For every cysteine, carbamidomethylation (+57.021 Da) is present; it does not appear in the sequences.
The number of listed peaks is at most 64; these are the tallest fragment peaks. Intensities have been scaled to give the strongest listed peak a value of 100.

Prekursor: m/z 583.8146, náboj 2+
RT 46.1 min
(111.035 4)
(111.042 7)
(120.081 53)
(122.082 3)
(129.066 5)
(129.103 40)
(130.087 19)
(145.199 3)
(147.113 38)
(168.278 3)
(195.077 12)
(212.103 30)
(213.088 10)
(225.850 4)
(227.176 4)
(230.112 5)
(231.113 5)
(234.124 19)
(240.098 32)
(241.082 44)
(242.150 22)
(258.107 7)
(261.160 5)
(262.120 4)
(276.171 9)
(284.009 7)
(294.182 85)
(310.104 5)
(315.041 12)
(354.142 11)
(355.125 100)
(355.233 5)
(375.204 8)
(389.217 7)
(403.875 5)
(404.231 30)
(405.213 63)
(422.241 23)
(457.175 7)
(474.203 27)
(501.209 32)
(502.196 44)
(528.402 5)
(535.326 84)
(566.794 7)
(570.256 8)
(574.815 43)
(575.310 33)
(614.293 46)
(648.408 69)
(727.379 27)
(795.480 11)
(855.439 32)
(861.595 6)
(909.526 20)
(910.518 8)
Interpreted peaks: 147.113 = y1 | 294.182 = y2 | 422.241 = y3 | 535.326 = y4 | 648.408 = y5 | 795.480 = y6 | 909.526 = y7 | 258.107 = b2 | 129.103 = y1-H2O | 130.087 = y1-NH3 | 276.171 = y2-H2O | 404.231 = y3-H2O | 405.213 = y3-NH3 | 240.098 = b2-H2O | 241.082 = b2-NH3 | 354.142 = b3-H2O | 355.125 = b3-NH3 | 501.209 = b4-H2O | 502.196 = b4-NH3 | 614.293 = b5-H2O | 727.379 = b6-H2O | 855.439 = b7-H2O | 230.112 = a2 | 574.815 = precursor-H2O^2 | 227.176 = int LL | 234.124 = int NF-CO | 242.150 = int LQ | 261.160 = int FL | 262.120 = int NF | 355.233 = int LLQ | 375.204 = int NFL | 389.217 = int LQF | 120.081 = imm(F)
Candidate sequences:
- QENFLLQFK (0.99)
Molecular formula: C55H83N13O15 | Theoretical neutral mass: 1165.6132 Da | Explained intensity: 83% | Taxon: Homo sapiens | Precursor neutral mass: 1165.615 Da | Residues the ladder does not order: Q1-E2

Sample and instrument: Organism of origin: Homo sapiens. Dissociation method: HCD.